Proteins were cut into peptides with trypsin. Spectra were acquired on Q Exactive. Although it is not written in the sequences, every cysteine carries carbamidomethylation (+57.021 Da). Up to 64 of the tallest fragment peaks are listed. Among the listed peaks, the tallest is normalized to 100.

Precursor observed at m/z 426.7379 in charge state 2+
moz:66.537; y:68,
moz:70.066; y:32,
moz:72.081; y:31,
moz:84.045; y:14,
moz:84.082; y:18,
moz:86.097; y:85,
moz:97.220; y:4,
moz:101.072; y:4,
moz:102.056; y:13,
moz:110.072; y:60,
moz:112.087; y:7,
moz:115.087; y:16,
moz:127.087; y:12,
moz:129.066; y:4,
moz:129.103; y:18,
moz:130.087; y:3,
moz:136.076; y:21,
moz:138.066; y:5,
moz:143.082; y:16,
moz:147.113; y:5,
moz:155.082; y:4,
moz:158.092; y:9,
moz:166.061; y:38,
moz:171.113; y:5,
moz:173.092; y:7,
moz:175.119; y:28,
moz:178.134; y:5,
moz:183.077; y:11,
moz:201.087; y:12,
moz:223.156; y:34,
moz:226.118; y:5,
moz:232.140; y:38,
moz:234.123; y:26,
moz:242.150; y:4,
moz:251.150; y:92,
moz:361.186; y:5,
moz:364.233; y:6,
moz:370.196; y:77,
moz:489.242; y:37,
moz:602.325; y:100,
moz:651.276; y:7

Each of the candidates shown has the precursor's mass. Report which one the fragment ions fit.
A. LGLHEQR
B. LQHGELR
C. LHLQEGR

It's C: LHLQEGR. The b and y ion matches total 3 for A, 3 for B and 8 for C.

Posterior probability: 99%
Ion assignments:
  602.33 y5
  251.15 b2
  86.10 imm(L/I)
  370.20 y6++
  110.07 imm(H)
  232.14 y2
  489.24 y4
  223.16 a2
  175.12 y1
  84.05 imm(E-H2O)
  102.06 imm(E)
  158.09 y1-NH3
  112.09 imm(R-NH3)
  364.23 b3
  361.19 y3
  242.15 int. LQ
  101.07 imm(Q)